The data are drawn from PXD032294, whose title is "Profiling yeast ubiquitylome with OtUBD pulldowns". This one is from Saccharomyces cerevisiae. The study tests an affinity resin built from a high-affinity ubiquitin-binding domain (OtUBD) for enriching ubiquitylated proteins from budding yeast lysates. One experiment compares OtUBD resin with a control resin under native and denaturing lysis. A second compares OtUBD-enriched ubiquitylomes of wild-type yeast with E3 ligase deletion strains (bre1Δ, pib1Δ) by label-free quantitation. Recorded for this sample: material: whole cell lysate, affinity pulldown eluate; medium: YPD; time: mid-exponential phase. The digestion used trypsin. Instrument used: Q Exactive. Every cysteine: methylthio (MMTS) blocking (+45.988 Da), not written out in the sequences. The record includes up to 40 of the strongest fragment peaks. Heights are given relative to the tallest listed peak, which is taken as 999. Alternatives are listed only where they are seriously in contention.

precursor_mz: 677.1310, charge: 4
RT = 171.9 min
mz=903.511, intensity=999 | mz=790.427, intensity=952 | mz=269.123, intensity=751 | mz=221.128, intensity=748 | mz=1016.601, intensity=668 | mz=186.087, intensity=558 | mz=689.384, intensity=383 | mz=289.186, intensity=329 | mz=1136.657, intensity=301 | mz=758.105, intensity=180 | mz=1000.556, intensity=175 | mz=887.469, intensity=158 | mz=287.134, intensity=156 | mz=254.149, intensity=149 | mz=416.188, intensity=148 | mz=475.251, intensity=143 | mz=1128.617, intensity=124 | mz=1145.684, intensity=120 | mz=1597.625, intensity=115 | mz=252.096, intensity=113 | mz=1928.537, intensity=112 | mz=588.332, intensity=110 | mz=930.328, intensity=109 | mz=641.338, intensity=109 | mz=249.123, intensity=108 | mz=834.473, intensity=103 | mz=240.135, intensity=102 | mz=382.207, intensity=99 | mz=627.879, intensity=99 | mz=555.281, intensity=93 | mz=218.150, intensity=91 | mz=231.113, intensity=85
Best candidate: NATFPGVQMKFVLQKLLTTIADAAK 0.90
Precursor mass error: -1.4 ppm; Share of listed intensity explained: 86%; Cleavages seen: 11 of 24; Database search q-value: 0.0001; Protein match: Pyruvate decarboxylase isozyme 1 (PDC1, P06169); Position in protein: 318-342; Species: Saccharomyces cerevisiae
Labelled peaks:
- 903.511: y9
- 790.427: y8
- 269.123: b3-H2O
- 221.128: internal-TF-CO
- 1016.601: y10
- 186.087: b2
- 689.384: y7
- 289.186: y3
- 1136.657: y21++
- 758.105: y21+++
- 1000.556: b18-NH3++
- 287.134: b3
- 254.149: internal-PGV
- 416.188: b4-H2O
- 475.251: y5
- 588.332: y6
- 641.338: internal-PGVQMK
- 249.123: internal-TF
- 382.207: internal-PGVQ
- 627.879: y12-H2O++
- 218.150: y2
- 231.113: internal-TF-H2O